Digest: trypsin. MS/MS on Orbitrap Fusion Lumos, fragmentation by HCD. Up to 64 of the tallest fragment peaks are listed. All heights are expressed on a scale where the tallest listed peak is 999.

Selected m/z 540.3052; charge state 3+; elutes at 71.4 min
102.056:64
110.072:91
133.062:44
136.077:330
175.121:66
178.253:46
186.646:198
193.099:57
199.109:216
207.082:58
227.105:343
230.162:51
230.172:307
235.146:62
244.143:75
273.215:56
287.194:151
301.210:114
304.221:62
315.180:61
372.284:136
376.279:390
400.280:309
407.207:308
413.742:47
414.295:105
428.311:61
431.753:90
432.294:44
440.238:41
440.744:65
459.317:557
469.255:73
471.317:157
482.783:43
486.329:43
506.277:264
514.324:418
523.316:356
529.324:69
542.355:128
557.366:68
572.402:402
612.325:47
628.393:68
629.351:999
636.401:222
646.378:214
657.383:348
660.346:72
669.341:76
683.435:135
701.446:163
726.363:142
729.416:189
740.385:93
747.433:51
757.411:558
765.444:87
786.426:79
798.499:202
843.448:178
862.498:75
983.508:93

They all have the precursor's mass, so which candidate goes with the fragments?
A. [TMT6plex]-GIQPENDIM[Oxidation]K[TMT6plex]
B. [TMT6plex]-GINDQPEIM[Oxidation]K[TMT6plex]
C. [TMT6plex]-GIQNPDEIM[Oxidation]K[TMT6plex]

B, sequence [TMT6plex]-GINDQPEIM[Oxidation]K[TMT6plex].

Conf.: near certain
Explained peaks:
y1: 376.28
y2: 523.32
y3: 636.40
y4: 765.44
y5: 862.50
y5²⁺: 431.75
b1: 287.19
b2: 400.28
b3: 514.32
b4: 629.35
b5: 757.41
b7: 983.51
y2-CH4SO: 459.32
y3-CH4SO: 572.40
y4-CH4SO: 701.45
y4-H2O: 747.43
y5-CH4SO: 798.50
b4-NH3: 612.33
b5-NH3: 740.39
a2: 372.28
a3: 486.33
a5: 729.42
internal PE-CO: 199.11
internal PE: 227.11
Imm-E: 102.06
tag ion: 230.17